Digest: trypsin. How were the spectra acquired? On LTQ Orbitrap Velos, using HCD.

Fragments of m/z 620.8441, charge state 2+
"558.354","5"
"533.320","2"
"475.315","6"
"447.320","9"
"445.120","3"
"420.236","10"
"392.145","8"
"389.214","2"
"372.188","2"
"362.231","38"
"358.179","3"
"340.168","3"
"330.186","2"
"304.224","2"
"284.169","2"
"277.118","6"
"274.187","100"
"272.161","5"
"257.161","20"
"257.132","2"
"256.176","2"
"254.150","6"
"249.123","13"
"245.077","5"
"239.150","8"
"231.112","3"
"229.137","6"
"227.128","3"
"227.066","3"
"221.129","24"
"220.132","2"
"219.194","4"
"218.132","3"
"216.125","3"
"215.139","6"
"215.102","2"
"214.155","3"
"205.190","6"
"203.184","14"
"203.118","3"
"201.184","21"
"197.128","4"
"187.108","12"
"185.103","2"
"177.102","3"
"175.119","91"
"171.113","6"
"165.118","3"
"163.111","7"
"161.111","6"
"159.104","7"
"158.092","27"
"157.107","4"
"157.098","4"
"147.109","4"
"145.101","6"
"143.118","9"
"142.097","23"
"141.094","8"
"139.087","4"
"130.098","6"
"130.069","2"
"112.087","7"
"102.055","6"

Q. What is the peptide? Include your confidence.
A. (+304.21)-GITFEDVR, probability 0.99

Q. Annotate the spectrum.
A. {"274.187": "y2+", "175.119": "y1+", "362.231": "b1+", "158.092": "y1-NH3+", "221.129": "internal TF-CO", "257.161": "y2-NH3+", "249.123": "internal TF", "187.108": "internal DV-CO", "447.320": "a2+", "392.145": "internal FED", "112.087": "imm. R-NH3", "475.315": "b2+", "102.055": "imm. E", "277.118": "internal FE", "215.139": "internal IT", "558.354": "b3-H2O+", "245.077": "internal ED", "197.128": "internal IT-H2O", "157.107": "y1-H2O+", "227.066": "internal ED-H2O", "231.112": "internal TF-H2O", "256.176": "y2-H2O+", "372.188": "y3-NH3+", "389.214": "y3+", "215.102": "internal DV"}

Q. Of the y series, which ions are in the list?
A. y1, y2 and y3.

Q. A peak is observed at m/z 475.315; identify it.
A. Ion: b2+. m/z: 475.315. Corresponds to the first 2 residues (GI), charge 1+.

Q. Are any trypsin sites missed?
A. No site was missed.

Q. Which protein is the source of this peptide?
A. Medium-chain specific acyl-CoA dehydrogenase, mitochondrial (Acadm, P08503, Rattus norvegicus), residues 249 to 256.